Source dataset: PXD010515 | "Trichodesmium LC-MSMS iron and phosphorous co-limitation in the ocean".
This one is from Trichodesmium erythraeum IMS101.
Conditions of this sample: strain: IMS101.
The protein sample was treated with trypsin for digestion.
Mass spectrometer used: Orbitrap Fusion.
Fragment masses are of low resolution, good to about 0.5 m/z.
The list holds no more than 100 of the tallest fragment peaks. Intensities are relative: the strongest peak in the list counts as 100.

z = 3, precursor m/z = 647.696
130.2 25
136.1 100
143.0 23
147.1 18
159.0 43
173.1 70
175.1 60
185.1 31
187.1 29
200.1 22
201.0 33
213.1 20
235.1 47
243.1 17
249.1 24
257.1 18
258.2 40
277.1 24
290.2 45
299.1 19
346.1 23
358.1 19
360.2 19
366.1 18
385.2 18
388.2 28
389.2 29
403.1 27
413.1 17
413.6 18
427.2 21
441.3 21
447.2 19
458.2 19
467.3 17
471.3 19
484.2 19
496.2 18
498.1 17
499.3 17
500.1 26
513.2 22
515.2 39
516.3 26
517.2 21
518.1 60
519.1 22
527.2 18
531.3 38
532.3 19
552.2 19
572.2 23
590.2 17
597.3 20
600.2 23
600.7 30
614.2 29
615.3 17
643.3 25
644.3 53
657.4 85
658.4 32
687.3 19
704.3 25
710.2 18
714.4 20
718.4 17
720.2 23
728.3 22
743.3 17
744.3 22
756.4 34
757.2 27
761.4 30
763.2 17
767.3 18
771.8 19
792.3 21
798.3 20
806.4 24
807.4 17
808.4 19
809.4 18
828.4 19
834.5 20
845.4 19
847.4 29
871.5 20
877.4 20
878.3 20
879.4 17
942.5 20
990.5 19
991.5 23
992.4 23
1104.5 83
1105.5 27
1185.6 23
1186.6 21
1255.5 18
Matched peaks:
- y1, 147.1
- b4^2, 235.1
- y2-H2O, 257.1
- b2, 258.2
- b5^2, 299.1
- y3, 388.2
- b9^2, 500.1
- b5, 597.3
- y5, 600.2
- y6, 657.4
- y6+i, 658.4
- b6-H2O, 710.2
- b6, 728.3
- y7, 756.4
- y8, 871.5
- y9, 942.5
- b11, 1185.6
- b11+i, 1186.6
Proposed peptides:
#1 EKLPEMLSAADVGLVIQK | 99%
PTMs: none
Monoisotopic mass: 1940.0652 Da
Matched intensity: 19%
Protein match: Glycosyl transferase, group 1 (Tery_1522, Q115L8)
Position in protein: 292-309
Species: Trichodesmium erythraeum